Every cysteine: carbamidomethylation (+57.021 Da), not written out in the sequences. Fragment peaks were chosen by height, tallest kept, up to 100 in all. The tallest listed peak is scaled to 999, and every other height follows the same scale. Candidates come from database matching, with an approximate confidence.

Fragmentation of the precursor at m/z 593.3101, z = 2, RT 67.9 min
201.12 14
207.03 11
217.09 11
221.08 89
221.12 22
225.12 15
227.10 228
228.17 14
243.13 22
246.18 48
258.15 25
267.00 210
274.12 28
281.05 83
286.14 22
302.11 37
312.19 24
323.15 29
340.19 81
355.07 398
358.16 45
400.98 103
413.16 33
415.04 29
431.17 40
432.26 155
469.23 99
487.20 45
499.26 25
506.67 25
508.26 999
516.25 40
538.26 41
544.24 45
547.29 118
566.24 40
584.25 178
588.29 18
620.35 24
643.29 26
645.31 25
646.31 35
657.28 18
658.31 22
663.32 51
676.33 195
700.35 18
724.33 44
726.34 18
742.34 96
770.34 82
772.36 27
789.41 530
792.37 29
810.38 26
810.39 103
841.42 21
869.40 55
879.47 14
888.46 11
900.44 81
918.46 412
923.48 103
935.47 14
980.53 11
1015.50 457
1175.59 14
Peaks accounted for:
y2	246.18
y3	432.26
y4	547.29
y5	676.33
y6	789.41
y7	918.46
y8	1015.50
y8++	508.26
y2-H2O	228.17
y5-H2O	658.31
y7-H2O	900.44
y8-H2O++	499.26
internal-DW-CO	274.12
internal-DW	302.11
internal-LPE	340.19
internal-IED	358.16
internal-PEIE	469.23
internal-IEDW	544.24
internal-PEIED	584.25
internal-PEIEDW	770.34
Ranked matches:
1. GLPEIEDWVK (0.99)
Mods: none
Formula: C55H84N12O17
Explained intensity: 60%
Bond coverage: 7 of 9
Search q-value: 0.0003
Protein's organism: Oncorhynchus mykiss
Stretches of unproven order: G1-L2, V9-K10

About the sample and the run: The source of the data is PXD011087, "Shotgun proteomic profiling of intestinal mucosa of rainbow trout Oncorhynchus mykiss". Species of origin: Oncorhynchus mykiss. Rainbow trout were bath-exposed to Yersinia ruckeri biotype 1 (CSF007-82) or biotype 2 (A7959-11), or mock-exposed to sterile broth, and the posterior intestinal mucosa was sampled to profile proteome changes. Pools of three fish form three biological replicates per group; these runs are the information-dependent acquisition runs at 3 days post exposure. Sample conditions: material: posterior intestinal mucosa; treatment: Yersinia ruckeri biotype 2 (A7959-11) bath exposure; time: 3 days post exposure; extract: FASP tryptic digest. Proteolysis was carried out with trypsin. Acquired on TripleTOF 5600.